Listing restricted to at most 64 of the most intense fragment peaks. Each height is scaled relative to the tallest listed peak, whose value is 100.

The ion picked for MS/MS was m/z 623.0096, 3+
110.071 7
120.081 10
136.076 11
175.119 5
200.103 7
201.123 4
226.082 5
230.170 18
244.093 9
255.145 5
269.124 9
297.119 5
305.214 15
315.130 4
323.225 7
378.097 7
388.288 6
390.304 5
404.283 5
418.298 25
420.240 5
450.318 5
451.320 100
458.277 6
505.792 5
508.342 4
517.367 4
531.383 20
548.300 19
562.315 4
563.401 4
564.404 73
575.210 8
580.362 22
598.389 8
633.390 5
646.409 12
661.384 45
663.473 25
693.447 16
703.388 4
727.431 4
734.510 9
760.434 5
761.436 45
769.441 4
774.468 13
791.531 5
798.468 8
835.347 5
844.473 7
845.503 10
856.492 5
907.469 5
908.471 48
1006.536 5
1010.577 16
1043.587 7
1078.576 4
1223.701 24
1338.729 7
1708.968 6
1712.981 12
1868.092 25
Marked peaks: y1 +K(+304.21) (451.320), y2 +L (564.404), y3 +V (663.473), y4 +A (734.510), b2 +EN (244.093), b3 +A (315.130), b7 (835.347), b2-18 (226.082), b3-18 (297.119), b5-18 (575.210), Y immonium (136.076), whole tag (305.214)
Best candidate: ENAYDLEANLAVLK(+304.21) (99%)
Modifications: a TMTpro tag on K14
Matched intensity: 32%
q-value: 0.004
Measured neutral mass: 1866.007 Da
Stretches of unproven order: E1-N2, Y4-E7, A8-L10

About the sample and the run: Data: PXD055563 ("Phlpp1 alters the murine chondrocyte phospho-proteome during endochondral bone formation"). Organism: Mus musculus. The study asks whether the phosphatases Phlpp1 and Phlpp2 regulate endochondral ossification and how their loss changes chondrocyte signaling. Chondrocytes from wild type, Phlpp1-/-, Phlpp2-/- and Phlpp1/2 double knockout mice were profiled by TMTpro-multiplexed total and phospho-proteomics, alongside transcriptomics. The sample: material: chondrocytes; extract: total protein (unenriched); fraction: 08. Digestion enzyme: trypsin. Spectra were acquired on Orbitrap Fusion Lumos.